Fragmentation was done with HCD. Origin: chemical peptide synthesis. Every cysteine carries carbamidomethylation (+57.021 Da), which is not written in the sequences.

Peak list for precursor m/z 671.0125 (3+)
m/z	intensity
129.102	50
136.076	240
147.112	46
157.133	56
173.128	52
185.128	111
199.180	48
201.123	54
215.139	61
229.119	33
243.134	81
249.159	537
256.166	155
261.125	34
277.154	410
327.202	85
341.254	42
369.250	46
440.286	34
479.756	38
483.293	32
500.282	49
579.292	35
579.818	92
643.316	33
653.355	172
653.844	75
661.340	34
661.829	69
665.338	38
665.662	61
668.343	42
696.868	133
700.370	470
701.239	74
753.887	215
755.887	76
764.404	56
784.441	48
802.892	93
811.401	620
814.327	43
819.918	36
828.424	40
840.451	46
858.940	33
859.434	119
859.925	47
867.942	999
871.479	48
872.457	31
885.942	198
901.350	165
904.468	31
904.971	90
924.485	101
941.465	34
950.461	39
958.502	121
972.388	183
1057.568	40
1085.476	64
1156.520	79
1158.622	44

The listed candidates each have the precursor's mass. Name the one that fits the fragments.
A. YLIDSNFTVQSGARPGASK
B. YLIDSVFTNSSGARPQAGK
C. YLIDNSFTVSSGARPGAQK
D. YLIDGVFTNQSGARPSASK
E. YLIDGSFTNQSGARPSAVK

C fits best. Totals of matched b and y ions: 12 for A, 12 for B, 16 for C, 6 for D and 6 for E.

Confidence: high, 99%
Ions assigned: 867.942 [y17++] | 811.401 [y16++] | 249.159 [a2+] | 277.154 [b2+] | 136.076 [imm. Y] | 753.887 [y15++] | 653.355 [y13++] | 696.868 [y14++] | 958.502 [y10+] | 859.434 [y17-NH3++] | 924.485 [y18++] | 802.892 [y16-NH3++] | 579.818 [y12++] | 201.123 [internal TV] | 173.128 [internal TV-CO] | 129.102 [y1-H2O+] | 500.282 [y5+] | 784.441 [y8+] | 871.479 [y9+] | 859.925 [b17-H2O++] | 147.112 [y1+] | 1158.622 [y12+] | 1057.568 [y11+] | 665.338 [parent-NH3+++] | 479.756 [y10++] | 229.119 [internal ID] | 858.940 [y17-H2O++]